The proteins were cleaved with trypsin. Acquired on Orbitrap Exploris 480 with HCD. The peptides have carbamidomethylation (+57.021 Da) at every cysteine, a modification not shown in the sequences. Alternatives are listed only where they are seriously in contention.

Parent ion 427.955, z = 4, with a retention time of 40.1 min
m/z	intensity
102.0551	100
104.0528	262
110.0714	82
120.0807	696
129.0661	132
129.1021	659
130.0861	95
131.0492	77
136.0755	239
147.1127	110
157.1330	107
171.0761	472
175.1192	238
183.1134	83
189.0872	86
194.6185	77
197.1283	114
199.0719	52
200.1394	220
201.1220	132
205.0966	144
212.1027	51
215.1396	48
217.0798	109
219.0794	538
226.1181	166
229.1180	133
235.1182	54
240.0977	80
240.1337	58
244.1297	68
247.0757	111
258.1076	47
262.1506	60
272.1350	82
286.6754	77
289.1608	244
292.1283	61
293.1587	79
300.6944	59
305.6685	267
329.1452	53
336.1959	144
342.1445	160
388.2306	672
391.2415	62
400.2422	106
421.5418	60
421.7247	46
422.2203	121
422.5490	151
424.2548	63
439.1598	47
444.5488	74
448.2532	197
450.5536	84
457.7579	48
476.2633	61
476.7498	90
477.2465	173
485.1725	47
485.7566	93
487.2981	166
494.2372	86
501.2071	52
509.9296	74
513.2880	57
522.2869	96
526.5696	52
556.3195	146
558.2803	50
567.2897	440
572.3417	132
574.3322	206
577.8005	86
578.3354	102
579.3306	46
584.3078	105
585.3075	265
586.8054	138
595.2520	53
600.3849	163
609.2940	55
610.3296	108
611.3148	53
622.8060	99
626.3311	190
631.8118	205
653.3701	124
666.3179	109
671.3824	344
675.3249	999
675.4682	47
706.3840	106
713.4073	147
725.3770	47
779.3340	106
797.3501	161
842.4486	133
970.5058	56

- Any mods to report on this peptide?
  Modifications to report: none.

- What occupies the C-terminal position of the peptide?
  That is arginine (R).

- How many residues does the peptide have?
  The peptide has 14 residues.

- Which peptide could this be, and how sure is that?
  1. IDMSEYQEKHSVSR (99%)

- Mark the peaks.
  102.0551 [immonium E], 104.0528 [immonium M], 110.0714 [immonium H], 136.0755 [immonium Y], 175.1192 [y1], 201.1220 [a2], 229.1180 [b2], 262.1506 [y2], 293.1587 [y5²⁺], 342.1445 [b3-H2O], 421.5418 [y10³⁺], 421.7247 [y7²⁺], 448.2532 [y4], 450.5536 [y11³⁺], 476.7498 [y8-H2O²⁺], 477.2465 [y8-NH3²⁺], 485.7566 [y8²⁺], 494.2372 [y12³⁺], 558.2803 [y9-H2O²⁺], 567.2897 [y9²⁺], 585.3075 [y5], 622.8060 [y10-H2O²⁺], 631.8118 [y10²⁺], 666.3179 [y11-H2O²⁺], 675.3249 [y11²⁺], 713.4073 [y6], 842.4486 [y7], 970.5058 [y8]

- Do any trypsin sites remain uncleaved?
  1 (after K9).